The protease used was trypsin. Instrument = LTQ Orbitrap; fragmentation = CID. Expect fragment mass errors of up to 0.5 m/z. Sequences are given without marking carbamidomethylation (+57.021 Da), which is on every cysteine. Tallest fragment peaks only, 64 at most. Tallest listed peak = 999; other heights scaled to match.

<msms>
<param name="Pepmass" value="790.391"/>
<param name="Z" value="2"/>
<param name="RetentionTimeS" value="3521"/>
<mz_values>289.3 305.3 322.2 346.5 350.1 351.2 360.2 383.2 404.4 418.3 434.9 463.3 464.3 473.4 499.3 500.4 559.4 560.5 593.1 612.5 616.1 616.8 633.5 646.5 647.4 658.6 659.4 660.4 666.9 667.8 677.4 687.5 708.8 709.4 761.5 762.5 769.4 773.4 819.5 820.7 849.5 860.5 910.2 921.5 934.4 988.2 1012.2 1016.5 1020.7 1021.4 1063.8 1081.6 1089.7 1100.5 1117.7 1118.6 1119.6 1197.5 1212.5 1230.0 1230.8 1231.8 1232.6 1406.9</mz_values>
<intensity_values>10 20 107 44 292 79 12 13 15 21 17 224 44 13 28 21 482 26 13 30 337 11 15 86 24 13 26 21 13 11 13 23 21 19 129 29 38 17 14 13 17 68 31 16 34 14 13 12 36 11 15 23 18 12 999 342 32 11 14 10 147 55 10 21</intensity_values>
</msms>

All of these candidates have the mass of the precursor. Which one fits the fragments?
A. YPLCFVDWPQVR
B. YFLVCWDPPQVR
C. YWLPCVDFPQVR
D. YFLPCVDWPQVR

Choice C (YWLPCVDFPQVR).

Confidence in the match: 99%
Explained peaks:
a2 322.2
b2 350.1
b2 M+1 351.2
b3 463.3
b3 M+1 464.3
y4 499.3
y9^2 559.4
y10^2 616.1
y5 646.5
y5 M+1 647.4
y6 761.5
y6 M+1 762.5
y7 860.5
b7 934.4
y8 1020.7
b8 1081.6
y9 1117.7
y9 M+1 1118.6
y10 1230.8
y10 M+1 1231.8